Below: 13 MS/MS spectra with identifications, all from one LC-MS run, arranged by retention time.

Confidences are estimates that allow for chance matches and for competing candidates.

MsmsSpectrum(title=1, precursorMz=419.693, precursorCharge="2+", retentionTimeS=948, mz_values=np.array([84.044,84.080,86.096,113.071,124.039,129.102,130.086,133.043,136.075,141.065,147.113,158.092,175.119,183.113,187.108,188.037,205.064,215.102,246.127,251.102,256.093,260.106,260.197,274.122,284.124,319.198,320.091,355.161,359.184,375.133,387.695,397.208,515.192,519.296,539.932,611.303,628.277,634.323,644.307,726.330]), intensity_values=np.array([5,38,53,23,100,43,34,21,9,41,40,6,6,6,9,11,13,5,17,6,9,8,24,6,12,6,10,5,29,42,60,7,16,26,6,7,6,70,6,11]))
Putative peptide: GM[+15.9949]DVC[+57.0215]IK
Confidence: high
Alternative assignments: none
Mods: oxidation on M2 and carbamidomethylation on C5
Bonds covered: 4 of 6
Source protein: Large ribosomal subunit protein uL5c (KIW84_033537, A0A9D4XXV9)
Protein positions: 213-219
Measured neutral mass: 837.371 Da
Peak assignments: 147.113 is y(1), 260.197 is y(2), 519.296 is y(4), 634.323 is y(5), 205.064 is b(2), 320.091 is b(3), 129.102 is y(1)-H2O, 130.086 is y(1)-NH3, 141.065 is b(2)-CH4SO, 256.093 is b(3)-CH4SO, 355.161 is b(4)-CH4SO, 515.192 is b(5)-CH4SO, 628.277 is b(6)-CH4SO, 387.695 is prec-CH4SO(2+), 375.133 is DVC[+57.0215] internal, 84.080 is Imm-K-NH3, 86.096 is Imm-L/I, 133.043 is Imm-C(cam)

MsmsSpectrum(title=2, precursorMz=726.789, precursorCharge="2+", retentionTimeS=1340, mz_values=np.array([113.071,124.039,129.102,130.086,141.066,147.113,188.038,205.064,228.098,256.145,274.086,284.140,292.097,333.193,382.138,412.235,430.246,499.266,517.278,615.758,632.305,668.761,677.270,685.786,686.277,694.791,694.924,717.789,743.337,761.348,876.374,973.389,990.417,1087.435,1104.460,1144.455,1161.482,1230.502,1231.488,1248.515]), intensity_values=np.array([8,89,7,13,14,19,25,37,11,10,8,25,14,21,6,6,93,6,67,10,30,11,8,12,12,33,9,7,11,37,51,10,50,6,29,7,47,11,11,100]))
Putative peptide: GM[+15.9949]SGNNDEDSPWK
Confidence: very high
Alternative assignments: none
Mods: oxidation on M2
Bonds covered: 11 of 12
Source protein: Uncharacterized protein (KIW84_061211, A0A9D5A426)
Protein positions: 124-136
Measured neutral mass: 1451.563 Da
Peak assignments: 147.113 is y(1), 333.193 is y(2), 430.246 is y(3), 517.278 is y(4), 632.305 is y(5), 761.348 is y(6), 876.374 is y(7), 990.417 is y(8), 1104.460 is y(9), 1161.482 is y(10), 1248.515 is y(11), 205.064 is b(2), 292.097 is b(3), 129.102 is y(1)-H2O, 130.086 is y(1)-NH3, 412.235 is y(3)-H2O, 499.266 is y(4)-H2O, 743.337 is y(6)-H2O, 973.389 is y(8)-NH3, 1087.435 is y(9)-NH3, 1144.455 is y(10)-NH3, 1230.502 is y(11)-H2O, 1231.488 is y(11)-NH3, 615.758 is y(11)-H2O(2+), 141.066 is b(2)-CH4SO, 228.098 is b(3)-CH4SO, 274.086 is b(3)-H2O, 694.791 is prec-CH4SO(2+), 717.789 is prec-H2O(2+), 256.145 is PW-CO internal, 284.140 is PW internal

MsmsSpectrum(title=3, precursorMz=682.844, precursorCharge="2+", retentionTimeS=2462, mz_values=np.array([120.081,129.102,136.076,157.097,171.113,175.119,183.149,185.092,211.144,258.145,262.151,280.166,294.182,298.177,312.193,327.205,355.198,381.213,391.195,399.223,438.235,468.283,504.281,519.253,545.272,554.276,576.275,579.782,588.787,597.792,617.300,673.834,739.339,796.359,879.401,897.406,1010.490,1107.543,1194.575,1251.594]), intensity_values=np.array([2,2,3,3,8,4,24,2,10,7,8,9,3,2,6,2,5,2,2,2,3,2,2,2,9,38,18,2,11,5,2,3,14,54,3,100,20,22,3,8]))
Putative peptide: IGSPITGYGQESR
Confidence: very high
Alternative assignments: none
Mods: none
Bonds covered: 12 of 12
Source protein: Mitochondrial import inner membrane translocase subunit Tim21 (KIW84_063505, A0A9D4W7V0)
Protein positions: 156-168
Measured neutral mass: 1363.673 Da
Peak assignments: 175.119 is y(1), 262.151 is y(2), 391.195 is y(3), 519.253 is y(4), 576.275 is y(5), 739.339 is y(6), 796.359 is y(7), 897.406 is y(8), 1010.490 is y(9), 1107.543 is y(10), 554.276 is y(10)(2+), 1194.575 is y(11), 597.792 is y(11)(2+), 1251.594 is y(12), 171.113 is b(2), 258.145 is b(3), 355.198 is b(4), 468.283 is b(5), 879.401 is y(8)-H2O, 545.272 is y(10)-H2O(2+), 588.787 is y(11)-H2O(2+), 617.300 is y(12)-H2O(2+), 327.205 is a(4), 673.834 is prec-H2O(2+), 157.097 is SP-CO internal, 183.149 is PI-CO internal, 185.092 is SP internal, 211.144 is PI internal, 280.166 is SPI-H2O internal, 294.182 is PIT-H2O internal, 298.177 is SPI internal, 312.193 is PIT internal, 399.223 is SPIT internal, 136.076 is Imm-Y

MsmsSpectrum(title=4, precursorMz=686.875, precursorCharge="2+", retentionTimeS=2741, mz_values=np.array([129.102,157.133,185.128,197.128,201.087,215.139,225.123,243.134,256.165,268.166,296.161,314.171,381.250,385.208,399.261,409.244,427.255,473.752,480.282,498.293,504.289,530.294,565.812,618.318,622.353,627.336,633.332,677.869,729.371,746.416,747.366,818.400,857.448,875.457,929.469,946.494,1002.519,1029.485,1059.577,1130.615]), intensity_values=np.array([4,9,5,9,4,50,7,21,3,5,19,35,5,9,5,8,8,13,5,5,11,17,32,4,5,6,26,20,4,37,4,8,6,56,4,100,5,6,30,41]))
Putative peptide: EIALAEIENSRK
Confidence: very high
Alternative assignments: none
Mods: none
Bonds covered: 8 of 11
Source protein: Plastid division protein PDV2 (KIW84_075564, A0A9D4VVP6)
Protein positions: 78-89
Measured neutral mass: 1371.735 Da
Peak assignments: 504.289 is y(4), 633.332 is y(5), 746.416 is y(6), 875.457 is y(7), 946.494 is y(8), 473.752 is y(8)(2+), 1059.577 is y(9), 530.294 is y(9)(2+), 1130.615 is y(10), 565.812 is y(10)(2+), 622.353 is y(11)(2+), 243.134 is b(2), 314.171 is b(3), 427.255 is b(4), 498.293 is b(5), 627.336 is b(6), 129.102 is y(1)-H2O, 857.448 is y(7)-H2O, 929.469 is y(8)-NH3, 225.123 is b(2)-H2O, 296.161 is b(3)-H2O, 409.244 is b(4)-H2O, 480.282 is b(5)-H2O, 215.139 is a(2), 399.261 is a(4), 677.869 is prec-H2O(2+), 157.133 is IA-CO internal, 185.128 is IA internal, 201.087 is AE internal, 256.165 is ALA internal, 385.208 is ALAE internal

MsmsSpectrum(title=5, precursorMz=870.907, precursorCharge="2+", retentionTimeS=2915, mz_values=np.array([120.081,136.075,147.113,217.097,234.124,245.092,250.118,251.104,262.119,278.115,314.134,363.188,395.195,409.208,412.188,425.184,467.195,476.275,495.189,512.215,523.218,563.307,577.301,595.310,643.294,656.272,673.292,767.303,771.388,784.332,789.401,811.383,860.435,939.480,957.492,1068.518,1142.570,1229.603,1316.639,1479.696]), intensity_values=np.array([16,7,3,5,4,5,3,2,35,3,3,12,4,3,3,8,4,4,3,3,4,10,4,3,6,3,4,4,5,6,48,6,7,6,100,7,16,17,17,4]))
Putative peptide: FNYSSGQPAPESITDK
Confidence: very high
Alternative assignments: none
Mods: none
Bonds covered: 13 of 15
Measured neutral mass: 1739.799 Da
Peak assignments: 147.113 is y(1), 363.188 is y(3), 476.275 is y(4), 563.307 is y(5), 789.401 is y(7), 860.435 is y(8), 957.492 is y(9), 1142.570 is y(11), 1229.603 is y(12), 1316.639 is y(13), 262.119 is b(2), 425.184 is b(3), 512.215 is b(4), 656.272 is b(6), 784.332 is b(7), 1479.696 is b(14), 771.388 is y(7)-H2O, 939.480 is y(9)-H2O, 1068.518 is y(10)-NH3, 245.092 is b(2)-NH3, 495.189 is b(4)-NH3, 767.303 is b(7)-NH3, 234.124 is a(2), 250.118 is NY-CO internal, 251.104 is YS internal, 278.115 is NY internal, 314.134 is PES internal, 395.195 is PAPE internal, 595.310 is PAPESI internal, 643.294 is PESITD internal, 120.081 is Imm-F, 136.075 is Imm-Y

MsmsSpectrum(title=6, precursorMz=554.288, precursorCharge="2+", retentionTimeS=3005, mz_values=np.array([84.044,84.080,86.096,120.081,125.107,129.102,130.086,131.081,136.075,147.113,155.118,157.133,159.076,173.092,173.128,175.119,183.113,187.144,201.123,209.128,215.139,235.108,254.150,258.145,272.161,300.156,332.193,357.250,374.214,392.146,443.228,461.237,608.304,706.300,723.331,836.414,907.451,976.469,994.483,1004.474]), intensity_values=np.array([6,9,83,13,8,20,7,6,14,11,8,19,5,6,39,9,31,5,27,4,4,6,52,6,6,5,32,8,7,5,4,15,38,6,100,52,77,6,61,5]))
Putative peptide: LSAIDFEGQK
Confidence: very high
Alternative assignments: none
Mods: none
Bonds covered: 8 of 9
Source protein: Beta-grasp domain-containing protein (KIW84_034770, A0A9D5B5P0)
Protein positions: 49-58
Measured neutral mass: 1106.561 Da
Peak assignments: 147.113 is y(1), 332.193 is y(3), 461.237 is y(4), 608.304 is y(5), 723.331 is y(6), 836.414 is y(7), 907.451 is y(8), 994.483 is y(9), 201.123 is b(2), 272.161 is b(3), 129.102 is y(1)-H2O, 130.086 is y(1)-NH3, 258.145 is y(2)-NH3, 443.228 is y(4)-H2O, 706.300 is y(6)-NH3, 976.469 is y(9)-H2O, 183.113 is b(2)-H2O, 254.150 is b(3)-H2O, 173.128 is a(2), 131.081 is SA-CO internal, 159.076 is SA internal, 300.156 is AID internal, 392.146 is DFE internal, 84.044 is Imm-E-H2O, 84.080 is Imm-K-NH3, 86.096 is Imm-L/I, 120.081 is Imm-F

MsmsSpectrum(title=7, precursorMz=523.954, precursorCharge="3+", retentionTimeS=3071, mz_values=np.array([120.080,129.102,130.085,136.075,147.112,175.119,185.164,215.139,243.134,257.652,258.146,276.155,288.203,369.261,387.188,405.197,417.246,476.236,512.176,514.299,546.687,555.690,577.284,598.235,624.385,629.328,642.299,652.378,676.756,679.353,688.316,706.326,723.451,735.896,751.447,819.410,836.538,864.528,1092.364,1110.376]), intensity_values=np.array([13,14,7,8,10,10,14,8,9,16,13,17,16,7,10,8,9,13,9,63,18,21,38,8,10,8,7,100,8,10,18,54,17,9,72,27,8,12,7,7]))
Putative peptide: VIRPGEVLETAEEK
Confidence: very high
Alternative assignments: none
Mods: none
Bonds covered: 11 of 13
Source protein: Uncharacterized protein (KIW84_074231, A0A9D4VT82)
Protein positions: 250-263
Measured neutral mass: 1568.840 Da
Peak assignments: 147.112 is y(1), 276.155 is y(2), 405.197 is y(3), 476.236 is y(4), 577.284 is y(5), 706.326 is y(6), 819.410 is y(7), 679.353 is y(12)(2+), 735.896 is y(13)(2+), 369.261 is b(3), 652.378 is b(6), 751.447 is b(7), 864.528 is b(8), 129.102 is y(1)-H2O, 130.085 is y(1)-NH3, 258.146 is y(2)-H2O, 387.188 is y(3)-H2O, 688.316 is y(6)-H2O, 185.164 is a(2), 624.385 is a(6), 723.451 is a(7), 836.538 is a(8), 215.139 is LE-CO internal, 243.134 is LE internal

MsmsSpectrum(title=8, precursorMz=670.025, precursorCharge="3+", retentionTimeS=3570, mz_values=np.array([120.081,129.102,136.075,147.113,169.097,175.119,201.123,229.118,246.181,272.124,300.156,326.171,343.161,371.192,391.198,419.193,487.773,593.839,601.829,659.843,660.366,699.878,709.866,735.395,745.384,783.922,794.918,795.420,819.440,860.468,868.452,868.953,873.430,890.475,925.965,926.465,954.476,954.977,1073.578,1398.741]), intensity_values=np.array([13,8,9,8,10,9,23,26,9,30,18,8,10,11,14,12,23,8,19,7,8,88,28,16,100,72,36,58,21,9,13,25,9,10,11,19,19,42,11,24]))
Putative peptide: VEAAAPAPDINVKEEVEVK
Confidence: very high
Alternative assignments: none
Mods: none
Bonds covered: 11 of 18
Measured neutral mass: 2007.053 Da
Peak assignments: 147.113 is y(1), 246.181 is y(2), 860.468 is y(7), 1073.578 is y(9), 593.839 is y(10)(2+), 1398.741 is y(12), 699.878 is y(12)(2+), 735.395 is y(13)(2+), 783.922 is y(14)(2+), 819.440 is y(15)(2+), 890.475 is y(17)(2+), 229.118 is b(2), 300.156 is b(3), 371.192 is b(4), 129.102 is y(1)-H2O, 873.430 is b(17)-NH3(2+), 201.123 is a(2), 169.097 is AP internal, 272.124 is EAA internal, 326.171 is PDI internal, 343.161 is DIN internal

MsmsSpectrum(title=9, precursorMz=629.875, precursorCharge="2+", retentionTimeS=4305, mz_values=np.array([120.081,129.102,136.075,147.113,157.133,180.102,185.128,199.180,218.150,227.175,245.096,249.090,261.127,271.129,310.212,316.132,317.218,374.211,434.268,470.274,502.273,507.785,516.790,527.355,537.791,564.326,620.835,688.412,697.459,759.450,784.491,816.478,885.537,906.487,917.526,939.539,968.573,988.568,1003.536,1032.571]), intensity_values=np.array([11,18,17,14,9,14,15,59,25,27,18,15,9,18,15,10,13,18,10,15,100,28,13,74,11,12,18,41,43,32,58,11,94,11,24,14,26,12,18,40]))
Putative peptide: LLM[+15.9949]TSGLPLVAK
Confidence: very high
Alternative assignments: none
Mods: oxidation on M3
Bonds covered: 8 of 11
Source protein: FAD/NAD(P)-binding oxidoreductase family protein (KIW84_030314, A0A9D4XS06)
Protein positions: 255-266
Measured neutral mass: 1257.735 Da
Peak assignments: 147.113 is y(1), 218.150 is y(2), 317.218 is y(3), 527.355 is y(5), 697.459 is y(7), 784.491 is y(8), 885.537 is y(9), 1032.571 is y(10), 516.790 is y(10)(2+), 227.175 is b(2), 374.211 is b(3), 129.102 is y(1)-H2O, 434.268 is y(9)-H2O(2+), 968.573 is y(10)-CH4SO, 507.785 is y(10)-H2O(2+), 564.326 is y(11)-H2O(2+), 310.212 is b(3)-CH4SO, 199.180 is a(2), 249.090 is M[+15.9949]T internal, 261.127 is LM[+15.9949] internal
Apparently also in the isolation window: LAAPM[+15.9949]APLFVGR (2+), giving 185.128 is b(2), 688.412 is y(6), 759.450 is y(7), 906.487 is y(8), 1003.536 is y(9)

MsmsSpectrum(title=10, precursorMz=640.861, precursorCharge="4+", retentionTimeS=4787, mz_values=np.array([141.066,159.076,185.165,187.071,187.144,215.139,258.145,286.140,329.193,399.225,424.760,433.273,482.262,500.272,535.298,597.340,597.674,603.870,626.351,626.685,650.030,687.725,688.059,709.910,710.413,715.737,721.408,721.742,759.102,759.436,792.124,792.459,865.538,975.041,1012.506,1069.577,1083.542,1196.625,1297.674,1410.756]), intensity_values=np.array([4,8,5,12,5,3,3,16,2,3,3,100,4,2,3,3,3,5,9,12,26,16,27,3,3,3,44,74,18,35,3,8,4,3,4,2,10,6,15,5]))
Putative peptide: GEVITIASTNRPDILDPALVRPGR
Confidence: high
Alternative assignments: none
Mods: none
Bonds covered: 11 of 23
Source protein: Inactive ATP-dependent zinc metalloprotease FTSHI 2 (KIW84_058165, A0A9D5APW6)
Protein positions: 562-585
Measured neutral mass: 2559.415 Da
Peak assignments: 329.193 is y(3), 865.538 is y(8), 433.273 is y(8)(2+), 603.870 is y(11)(2+), 709.910 is y(13)(2+), 597.340 is y(16)(3+), 626.351 is y(17)(3+), 650.030 is y(18)(3+), 687.725 is y(19)(3+), 721.408 is y(20)(3+), 759.102 is y(21)(3+), 792.124 is y(22)(3+), 187.071 is b(2), 286.140 is b(3), 399.225 is b(4), 500.272 is b(5), 424.760 is y(8)-NH3(2+), 482.262 is b(5)-H2O, 159.076 is a(2), 258.145 is a(3), 187.144 is IT-CO internal, 215.139 is IT internal, 597.674 is y(16)(3+)+i, 626.685 is y(17)(3+)+i, 688.059 is y(19)(3+)+i, 710.413 is y(13)(2+)+i, 721.742 is y(20)(3+)+i, 759.436 is y(21)(3+)+i, 792.459 is y(22)(3+)+i

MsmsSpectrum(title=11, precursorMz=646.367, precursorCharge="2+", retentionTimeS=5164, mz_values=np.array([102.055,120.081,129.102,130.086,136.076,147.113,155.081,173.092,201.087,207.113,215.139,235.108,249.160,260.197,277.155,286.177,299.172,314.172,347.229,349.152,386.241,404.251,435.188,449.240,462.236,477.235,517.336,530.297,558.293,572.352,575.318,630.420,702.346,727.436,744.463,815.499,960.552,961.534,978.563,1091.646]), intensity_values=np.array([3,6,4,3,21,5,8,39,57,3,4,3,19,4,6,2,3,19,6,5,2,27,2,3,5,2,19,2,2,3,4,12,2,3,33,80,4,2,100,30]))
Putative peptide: AEIYANLLGSLK
Confidence: very high
Alternative assignments: none
Mods: none
Bonds covered: 10 of 11
Source protein: Large ribosomal subunit protein uL10c (KIW84_040229, A0A9D4X4R9)
Protein positions: 187-198
Measured neutral mass: 1290.719 Da
Peak assignments: 147.113 is y(1), 260.197 is y(2), 347.229 is y(3), 404.251 is y(4), 517.336 is y(5), 630.420 is y(6), 744.463 is y(7), 815.499 is y(8), 978.563 is y(9), 1091.646 is y(10), 201.087 is b(2), 314.172 is b(3), 477.235 is b(4), 129.102 is y(1)-H2O, 130.086 is y(1)-NH3, 386.241 is y(4)-H2O, 727.436 is y(7)-NH3, 960.552 is y(9)-H2O, 961.534 is y(9)-NH3, 173.092 is a(2), 286.177 is a(3), 449.240 is a(4), 207.113 is YA-CO internal, 235.108 is YA internal, 249.160 is IY-CO internal, 277.155 is IY internal, 299.172 is ANL internal, 349.152 is YAN internal, 462.236 is IYAN internal, 102.055 is Imm-E, 136.076 is Imm-Y

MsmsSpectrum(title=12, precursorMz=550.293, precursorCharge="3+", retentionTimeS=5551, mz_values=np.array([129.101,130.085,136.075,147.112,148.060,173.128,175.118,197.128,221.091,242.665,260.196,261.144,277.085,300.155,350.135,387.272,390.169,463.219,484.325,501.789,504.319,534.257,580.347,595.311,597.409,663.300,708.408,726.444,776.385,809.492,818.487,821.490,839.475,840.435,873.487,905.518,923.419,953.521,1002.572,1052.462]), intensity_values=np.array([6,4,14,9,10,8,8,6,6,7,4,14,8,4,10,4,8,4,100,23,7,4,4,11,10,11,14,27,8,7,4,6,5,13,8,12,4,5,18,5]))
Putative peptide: YGELAEIM[+15.9949]EIPVLR
Confidence: very high
Alternative assignments: none
Mods: oxidation on M8
Bonds covered: 11 of 13
Source protein: 50S ribosomal protein L31 (KIW84_060175, A0A9D4W1K7)
Protein positions: 103-116
Measured neutral mass: 1647.857 Da
Peak assignments: 175.118 is y(1), 387.272 is y(3), 484.325 is y(4), 242.665 is y(4)(2+), 597.409 is y(5), 873.487 is y(7), 221.091 is b(2), 350.135 is b(3), 463.219 is b(4), 534.257 is b(5), 663.300 is b(6), 776.385 is b(7), 923.419 is b(8), 1052.462 is b(9), 809.492 is y(7)-CH4SO, 197.128 is PV internal, 277.085 is M[+15.9949]E internal, 300.155 is GEL internal, 390.169 is EIM[+15.9949] internal, 136.075 is Imm-Y

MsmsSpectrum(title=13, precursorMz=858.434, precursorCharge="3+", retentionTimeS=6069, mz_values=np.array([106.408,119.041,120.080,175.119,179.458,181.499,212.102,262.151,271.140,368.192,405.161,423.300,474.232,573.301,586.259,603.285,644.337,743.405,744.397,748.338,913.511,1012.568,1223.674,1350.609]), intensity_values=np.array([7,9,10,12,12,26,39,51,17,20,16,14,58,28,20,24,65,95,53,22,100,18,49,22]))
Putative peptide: AQAANFPFC[+57.0215]TIEPNVGIVAVPDSR
Confidence: high
Alternative assignments: none
Mods: carbamidomethylation on C9
Bonds covered: 11 of 23
Source protein: Obg-like ATPase 1 (KIW84_044067, A0A9D5ASJ5)
Protein positions: 76-99
Measured neutral mass: 2572.280 Da
Peak assignments: 175.119 is y(1), 262.151 is y(2), 474.232 is y(4), 573.301 is y(5), 644.337 is y(6), 743.405 is y(7), 913.511 is y(9), 1012.568 is y(10), 1223.674 is y(12), 271.140 is b(3), 603.285 is b(6), 1350.609 is b(12), 586.259 is b(6)-NH3, 212.102 is PN internal, 368.192 is PNVG internal, 405.161 is PFC[+57.0215] internal, 748.338 is PFC[+57.0215]TIE internal, 120.080 is Imm-F

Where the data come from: The specimen is from Lathyrus oleraceus. The sample: material: chloroplast membrane fraction; extract: sucrose gradient membrane fraction, in-gel tryptic digest. Protein digestion was performed with trypsin. What were the spectra measured on? Orbitrap Eclipse.